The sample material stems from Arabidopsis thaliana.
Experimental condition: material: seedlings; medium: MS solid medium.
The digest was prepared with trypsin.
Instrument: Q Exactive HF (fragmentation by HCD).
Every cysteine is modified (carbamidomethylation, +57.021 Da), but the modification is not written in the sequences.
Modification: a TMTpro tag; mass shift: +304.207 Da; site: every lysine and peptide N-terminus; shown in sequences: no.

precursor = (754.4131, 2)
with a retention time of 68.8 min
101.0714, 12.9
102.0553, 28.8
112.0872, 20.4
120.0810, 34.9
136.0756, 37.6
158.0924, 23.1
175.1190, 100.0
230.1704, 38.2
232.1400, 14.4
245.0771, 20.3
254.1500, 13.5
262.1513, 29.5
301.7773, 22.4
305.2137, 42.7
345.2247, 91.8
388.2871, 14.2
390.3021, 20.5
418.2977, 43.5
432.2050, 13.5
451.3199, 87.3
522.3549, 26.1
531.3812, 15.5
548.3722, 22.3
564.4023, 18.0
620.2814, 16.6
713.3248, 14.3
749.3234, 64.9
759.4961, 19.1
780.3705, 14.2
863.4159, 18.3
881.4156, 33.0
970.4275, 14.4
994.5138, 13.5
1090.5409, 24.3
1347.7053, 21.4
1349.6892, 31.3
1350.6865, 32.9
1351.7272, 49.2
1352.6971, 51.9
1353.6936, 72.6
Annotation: {"y1": 175.1190, "y2": 232.1400, "y3": 345.2247, "y5": 620.2814, "y6": 749.3234, "b1": 418.2977, "b2": 531.3812, "b4": 759.4961, "y1-NH3": 158.0924, "a1": 390.3021, "imm(E)": 102.0553, "imm(R-NH3)": 112.0872, "cleaved tag": 305.2137}
Candidate peptides:
  ILIDECDIGR (very high, 99%)
Theoretical neutral mass: 1506.8037 Da
Mass error: +5.3 ppm
Share of listed intensity explained: 39%
Residues whose order the peaks leave open: I3-D4, C6-D7